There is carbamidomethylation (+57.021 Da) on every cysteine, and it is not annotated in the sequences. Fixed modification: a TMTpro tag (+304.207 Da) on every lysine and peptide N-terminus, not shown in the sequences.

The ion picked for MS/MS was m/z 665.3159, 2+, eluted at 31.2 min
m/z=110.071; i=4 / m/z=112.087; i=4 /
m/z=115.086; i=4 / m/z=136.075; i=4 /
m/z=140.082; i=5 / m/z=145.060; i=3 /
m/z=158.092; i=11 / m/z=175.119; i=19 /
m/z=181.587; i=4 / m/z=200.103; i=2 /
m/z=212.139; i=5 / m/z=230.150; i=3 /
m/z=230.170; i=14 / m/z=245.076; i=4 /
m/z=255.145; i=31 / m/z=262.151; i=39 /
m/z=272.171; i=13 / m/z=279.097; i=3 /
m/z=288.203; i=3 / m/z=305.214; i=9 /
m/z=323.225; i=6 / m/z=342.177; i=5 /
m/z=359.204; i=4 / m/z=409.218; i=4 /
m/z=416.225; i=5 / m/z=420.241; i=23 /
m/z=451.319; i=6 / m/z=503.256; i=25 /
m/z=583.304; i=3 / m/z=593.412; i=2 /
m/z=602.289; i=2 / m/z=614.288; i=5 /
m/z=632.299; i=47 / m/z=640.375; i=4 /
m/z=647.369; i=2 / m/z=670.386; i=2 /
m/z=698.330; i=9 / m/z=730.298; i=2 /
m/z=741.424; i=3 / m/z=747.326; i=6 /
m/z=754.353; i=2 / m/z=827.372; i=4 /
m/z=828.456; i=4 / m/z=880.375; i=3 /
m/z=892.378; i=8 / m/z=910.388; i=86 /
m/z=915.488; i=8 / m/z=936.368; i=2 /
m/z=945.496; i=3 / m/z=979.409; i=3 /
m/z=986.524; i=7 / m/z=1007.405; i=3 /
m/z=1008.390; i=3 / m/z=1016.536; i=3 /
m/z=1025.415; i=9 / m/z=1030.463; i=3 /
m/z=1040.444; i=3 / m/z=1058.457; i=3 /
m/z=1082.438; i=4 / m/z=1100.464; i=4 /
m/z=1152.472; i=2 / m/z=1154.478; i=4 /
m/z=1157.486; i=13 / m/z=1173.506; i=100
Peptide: N[Deamidated]YDESGSPR, probability 99%
Molecular formula: C49[13C]7H85N13[15N]2O22
Mass error: +0.3 ppm
Intensity explained: 54%
Bond coverage: 8 of 8
Taxon: Mus musculus
Residues whose order the peaks leave open: none
Fragment annotation: [(910.388, "y8+"), (632.299, "y6+"), (255.145, "y2-NH3+"), (503.256, "y5+"), (420.241, "b1+"), (175.119, "y1+"), (272.171, "y2+"), (158.092, "y1-NH3+"), (305.214, "intact tag"), (698.330, "b3+"), (892.378, "y8-H2O+"), (747.326, "y7+"), (614.288, "y6-H2O+"), (342.177, "y3-NH3+"), (416.225, "y4+"), (359.204, "y3+"), (136.075, "imm(Y)"), (827.372, "b4+"), (245.076, "internal DE"), (112.087, "imm(R-NH3)"), (279.097, "internal YD"), (1030.463, "a7+"), (583.304, "b2+"), (1058.457, "b7+"), (1040.444, "b7-H2O+"), (145.060, "internal SG"), (200.103, "y4-NH3++"), (730.298, "y7-NH3+")]

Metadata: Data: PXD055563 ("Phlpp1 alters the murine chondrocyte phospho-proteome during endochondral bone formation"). Material from Mus musculus was analysed. Sample details: material: chondrocytes; extract: total protein (unenriched); fraction: 04. Peptides were generated by digestion with trypsin. Instrument: Orbitrap Fusion Lumos.